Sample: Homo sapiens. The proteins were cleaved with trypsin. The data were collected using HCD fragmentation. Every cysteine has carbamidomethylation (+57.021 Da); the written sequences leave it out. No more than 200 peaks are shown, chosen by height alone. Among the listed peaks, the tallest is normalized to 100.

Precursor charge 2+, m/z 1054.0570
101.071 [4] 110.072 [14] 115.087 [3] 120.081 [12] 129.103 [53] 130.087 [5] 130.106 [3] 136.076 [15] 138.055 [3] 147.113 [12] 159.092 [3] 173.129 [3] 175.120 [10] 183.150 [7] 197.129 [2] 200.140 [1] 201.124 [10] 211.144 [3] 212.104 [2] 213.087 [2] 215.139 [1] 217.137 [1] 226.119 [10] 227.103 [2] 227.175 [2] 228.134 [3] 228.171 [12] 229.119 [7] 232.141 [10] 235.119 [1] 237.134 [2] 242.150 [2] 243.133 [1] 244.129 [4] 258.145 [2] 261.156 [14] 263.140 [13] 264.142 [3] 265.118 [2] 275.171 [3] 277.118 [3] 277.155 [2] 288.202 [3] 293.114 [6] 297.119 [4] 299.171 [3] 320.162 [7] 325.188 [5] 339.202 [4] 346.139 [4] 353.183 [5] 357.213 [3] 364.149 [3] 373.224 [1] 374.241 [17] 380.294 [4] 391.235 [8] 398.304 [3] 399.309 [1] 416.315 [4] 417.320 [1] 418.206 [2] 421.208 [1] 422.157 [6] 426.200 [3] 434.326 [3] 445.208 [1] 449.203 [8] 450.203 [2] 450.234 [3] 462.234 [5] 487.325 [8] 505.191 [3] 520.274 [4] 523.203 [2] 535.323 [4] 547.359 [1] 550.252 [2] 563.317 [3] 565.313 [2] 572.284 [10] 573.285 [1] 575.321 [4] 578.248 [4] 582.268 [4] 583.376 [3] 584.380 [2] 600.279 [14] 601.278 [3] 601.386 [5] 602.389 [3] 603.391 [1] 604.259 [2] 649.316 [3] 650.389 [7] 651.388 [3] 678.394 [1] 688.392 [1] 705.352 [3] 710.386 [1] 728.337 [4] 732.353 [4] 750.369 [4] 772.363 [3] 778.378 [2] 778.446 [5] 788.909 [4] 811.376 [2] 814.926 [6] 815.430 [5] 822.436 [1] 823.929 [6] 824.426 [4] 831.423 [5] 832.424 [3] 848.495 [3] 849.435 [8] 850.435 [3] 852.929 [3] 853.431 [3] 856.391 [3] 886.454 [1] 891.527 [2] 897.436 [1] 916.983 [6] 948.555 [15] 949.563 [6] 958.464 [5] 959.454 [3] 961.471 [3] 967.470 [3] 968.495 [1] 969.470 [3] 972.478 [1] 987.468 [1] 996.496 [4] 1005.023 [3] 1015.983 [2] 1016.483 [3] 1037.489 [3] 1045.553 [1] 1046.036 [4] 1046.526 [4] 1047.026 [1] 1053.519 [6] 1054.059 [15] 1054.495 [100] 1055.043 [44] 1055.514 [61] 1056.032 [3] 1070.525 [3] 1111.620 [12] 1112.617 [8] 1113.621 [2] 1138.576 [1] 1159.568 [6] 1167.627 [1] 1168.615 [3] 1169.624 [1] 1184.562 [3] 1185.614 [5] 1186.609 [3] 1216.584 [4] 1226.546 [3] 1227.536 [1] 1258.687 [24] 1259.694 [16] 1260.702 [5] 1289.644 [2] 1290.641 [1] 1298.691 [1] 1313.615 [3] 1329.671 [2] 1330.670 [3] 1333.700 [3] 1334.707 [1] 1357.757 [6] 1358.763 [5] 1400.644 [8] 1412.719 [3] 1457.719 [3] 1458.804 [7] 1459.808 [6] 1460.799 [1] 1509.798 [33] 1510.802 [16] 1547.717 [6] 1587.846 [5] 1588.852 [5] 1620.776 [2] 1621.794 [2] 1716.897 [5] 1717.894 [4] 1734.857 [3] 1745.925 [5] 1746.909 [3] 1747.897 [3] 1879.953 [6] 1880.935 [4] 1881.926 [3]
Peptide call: VKYEETVFYGLQYILNK
Confidence in the match: confident, 99%
Modifications: none
Molecular formula: C101H151N21O28
Precursor error: -2.0 ppm
Share of listed intensity explained: 36%
Bonds covered: 15 of 16
Order not shown by the fragments: V1-K2
Assigned peaks:
| m/z | ion |
|---|---|
| 129.103 | y1-H2O |
| 1258.687 | y10 |
| 374.241 | y3 |
| 1259.694 | y10 13C |
| 136.076 | imm Y |
| 948.555 | y8 |
| 1054.059 | prec++ |
| 261.156 | y2 |
| 120.081 | imm F |
| 147.113 | y1 |
| 228.171 | b2 |
| 1111.620 | y9 |
| 849.435 | b7 |
| 487.325 | y4 |
| 391.235 | b3 |
| 1112.617 | y9 13C |
| 650.389 | y5 |
| 1458.804 | y12 |
| 1879.953 | y15 |
| 949.563 | y8 13C |
| 1459.808 | y12 13C |
| 1159.568 | b9 |
| 422.157 | int(YEE) |
| 1357.757 | y11 |
| 130.087 | y1-NH3 |
| 831.423 | b7-H2O |
| 1358.763 | y11 13C |
| 778.446 | y6 |
| 1587.846 | y13 |
| 1716.897 | y14 |
| 1260.702 | y10 13C2 |
| 462.234 | int(YGLQ) |
| 1588.852 | y13 13C |
| 750.369 | b6 |
| 1717.894 | y14 13C |
| 732.353 | b6-H2O |
| 101.071 | imm Q |
| 520.274 | b4 |
| 244.129 | y2-NH3 |
| 1216.584 | b10 |
| 211.144 | b2-NH3 |
| 850.435 | b7 13C |
| 130.106 | y1-H2O 13C |
| 649.316 | b5 |
| 299.171 | int(GLQ) |
| 357.213 | y3-NH3 |
| 651.388 | y5 13C |
| 832.424 | b7-H2O 13C |
| 1330.670 | b11 13C |
| 891.527 | y7 |
| 1329.671 | b11 |
| 523.203 | int(YEET) |
| 550.252 | int(KYEE) |
| 1113.621 | y9 13C2 |
| 421.208 | int(KYE) |
| 1045.553 | prec-NH3++ |
| 373.224 | b3-H2O |
Probably mixed in: FESVHPNIYSIYELLER, 2+, precursor 1055.04. Ions: y1 175.120, b2 277.118, b3 364.149, b5 600.279, b7 811.376, y6 822.436, y9 1185.614, y12 1509.798, y14 1745.925